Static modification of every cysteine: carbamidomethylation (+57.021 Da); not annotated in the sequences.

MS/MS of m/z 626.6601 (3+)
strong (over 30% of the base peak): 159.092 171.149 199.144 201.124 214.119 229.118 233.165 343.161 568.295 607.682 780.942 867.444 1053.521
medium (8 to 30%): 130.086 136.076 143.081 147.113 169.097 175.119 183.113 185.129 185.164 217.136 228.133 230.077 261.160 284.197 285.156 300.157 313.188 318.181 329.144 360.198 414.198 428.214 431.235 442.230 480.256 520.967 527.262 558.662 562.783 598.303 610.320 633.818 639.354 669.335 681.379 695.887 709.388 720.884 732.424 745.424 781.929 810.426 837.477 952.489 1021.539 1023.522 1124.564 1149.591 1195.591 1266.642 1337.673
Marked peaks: 159.092 [Imm-W] | 171.149 [a2] | 175.119 [y1] | 199.144 [b2] | 214.119 [AAA internal] | 285.156 [AAAA internal] | 300.157 [DLA internal] | 313.188 [b3] | 329.144 [VND internal] | 343.161 [NDL internal] | 360.198 [y4] | 414.198 [NDLA internal] | 428.214 [b4] | 431.235 [y5] | 442.230 [VNDL internal] | 527.262 [y10^2+] | 562.783 [y11^2+] | 568.295 [y6] | 598.303 [y12^2+] | 633.818 [y13^2+] | 669.335 [y14^2+] | 681.379 [y7] | 810.426 [y8] | 867.444 [y9] | 1053.521 [y10] | 1124.564 [y11] | 1195.591 [y12] | 1266.642 [y13] | 1337.673 [y14]
Candidate: VVNDLAAAAWGELHAGAGR
Confidence: 0.99
Runners-up: nothing close
Mods: none; Theoretical neutral mass: 1876.9544 Da; Precursor error: +2.2 ppm; Bond coverage: 15 of 18; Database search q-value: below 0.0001

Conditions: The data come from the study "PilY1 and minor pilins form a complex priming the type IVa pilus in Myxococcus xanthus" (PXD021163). Material from Myxococcus xanthus DK 1622 was analysed. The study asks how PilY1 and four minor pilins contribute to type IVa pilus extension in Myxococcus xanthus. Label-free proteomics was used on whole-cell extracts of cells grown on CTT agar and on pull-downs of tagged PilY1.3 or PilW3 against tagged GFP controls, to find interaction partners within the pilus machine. Recorded for this sample: strain: DK1622 derivative. Enzymatic digestion was performed using trypsin. These spectra were measured on Q Exactive.